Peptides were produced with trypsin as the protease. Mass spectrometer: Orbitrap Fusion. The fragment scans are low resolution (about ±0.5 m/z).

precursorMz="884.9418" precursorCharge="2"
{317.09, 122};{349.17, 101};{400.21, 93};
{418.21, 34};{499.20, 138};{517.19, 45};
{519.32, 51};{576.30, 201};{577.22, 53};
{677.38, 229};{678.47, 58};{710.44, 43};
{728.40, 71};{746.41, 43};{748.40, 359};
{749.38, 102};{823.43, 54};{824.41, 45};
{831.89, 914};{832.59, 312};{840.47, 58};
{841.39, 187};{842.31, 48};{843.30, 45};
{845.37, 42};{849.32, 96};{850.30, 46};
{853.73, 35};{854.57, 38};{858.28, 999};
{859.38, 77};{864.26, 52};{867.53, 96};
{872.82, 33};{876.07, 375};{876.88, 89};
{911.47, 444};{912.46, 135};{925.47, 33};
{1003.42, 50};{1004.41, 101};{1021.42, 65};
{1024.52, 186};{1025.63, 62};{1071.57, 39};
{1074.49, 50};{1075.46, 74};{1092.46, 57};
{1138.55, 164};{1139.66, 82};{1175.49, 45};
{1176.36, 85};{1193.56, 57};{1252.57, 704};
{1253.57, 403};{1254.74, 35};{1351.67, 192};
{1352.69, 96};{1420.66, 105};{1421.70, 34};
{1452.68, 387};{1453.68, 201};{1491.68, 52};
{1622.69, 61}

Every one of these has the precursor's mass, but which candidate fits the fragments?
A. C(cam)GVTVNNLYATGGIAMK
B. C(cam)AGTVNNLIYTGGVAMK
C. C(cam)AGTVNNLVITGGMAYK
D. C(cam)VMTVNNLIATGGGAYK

The answer is A. Per candidate, the matched b and y ions number 21 for A, 4 for B, 2 for C and 1 for D.

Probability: 99%
Ions assigned:
mz,ion
349.17,y3+
519.32,y5+
576.30,y6+
677.38,y7+
748.40,y8+
911.47,y9+
1024.52,y10+
1138.55,y11+
1252.57,y12+
1351.67,y13+
1452.68,y14+
317.09,b3+
418.21,b4+
517.19,b5+
858.28,b8+
1021.42,b9+
1092.46,b10+
1193.56,b11+
1420.66,b14+
1491.68,b15+
1622.69,b16+
400.21,b4-H2O+
499.20,b5-H2O+
728.40,b7-NH3+
840.47,b8-H2O+
841.39,b8-NH3+
1003.42,b9-H2O+
1004.41,b9-NH3+
1074.49,b10-H2O+
1075.46,b10-NH3+
1175.49,b11-H2O+
876.07,p-H2O++
577.22,y6+ iso1
678.47,y7+ iso1
749.38,y8+ iso1
842.31,b8-NH3+ iso1
859.38,b8+ iso1
912.46,y9+ iso1
1025.63,y10+ iso1
1139.66,y11+ iso1
1253.57,y12+ iso1
1352.69,y13+ iso1
1421.70,b14+ iso1
1453.68,y14+ iso1